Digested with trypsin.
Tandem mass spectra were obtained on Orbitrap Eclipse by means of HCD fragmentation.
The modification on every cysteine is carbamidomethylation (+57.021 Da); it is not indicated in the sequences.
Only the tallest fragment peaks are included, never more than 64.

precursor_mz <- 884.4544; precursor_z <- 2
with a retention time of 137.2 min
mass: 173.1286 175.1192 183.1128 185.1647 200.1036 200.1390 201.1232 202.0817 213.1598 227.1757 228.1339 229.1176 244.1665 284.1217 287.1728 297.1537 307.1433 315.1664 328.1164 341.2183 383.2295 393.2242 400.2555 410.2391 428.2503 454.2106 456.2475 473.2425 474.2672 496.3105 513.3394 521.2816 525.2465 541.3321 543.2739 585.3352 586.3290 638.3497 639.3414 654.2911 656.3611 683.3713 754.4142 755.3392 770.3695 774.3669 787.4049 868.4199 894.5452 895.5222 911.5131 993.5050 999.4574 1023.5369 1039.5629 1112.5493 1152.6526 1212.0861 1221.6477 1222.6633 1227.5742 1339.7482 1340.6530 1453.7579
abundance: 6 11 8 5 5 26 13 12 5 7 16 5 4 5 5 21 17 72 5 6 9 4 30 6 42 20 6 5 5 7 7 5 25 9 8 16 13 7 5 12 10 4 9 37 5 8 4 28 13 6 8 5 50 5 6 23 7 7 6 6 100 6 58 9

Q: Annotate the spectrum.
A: a2 = 173.1286; b2-H2O = 183.1128; internal NL-CO = 200.1390; b2 = 201.1232; internal SN = 202.0817; internal LI = 227.1757; internal NL = 228.1339; internal ID = 229.1176; a3 = 287.1728; b3-H2O = 297.1537; y2 = 307.1433; b3 = 315.1664; internal NLI = 341.2183; a4 = 400.2555; b4-H2O = 410.2391; b4 = 428.2503; y3 = 454.2106; internal NLID = 456.2475; internal IDIM = 473.2425; a5 = 513.3394; y4 = 525.2465; b5 = 541.3321; b6-H2O = 638.3497; y5 = 654.2911; b6 = 656.3611; y6 = 755.3392; y7 = 868.4199; y8 = 999.4574; y9 = 1112.5493; y10 = 1227.5742; y11 = 1340.6530

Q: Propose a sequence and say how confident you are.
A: ISNLIDIMITEAFCK (confidence 99%)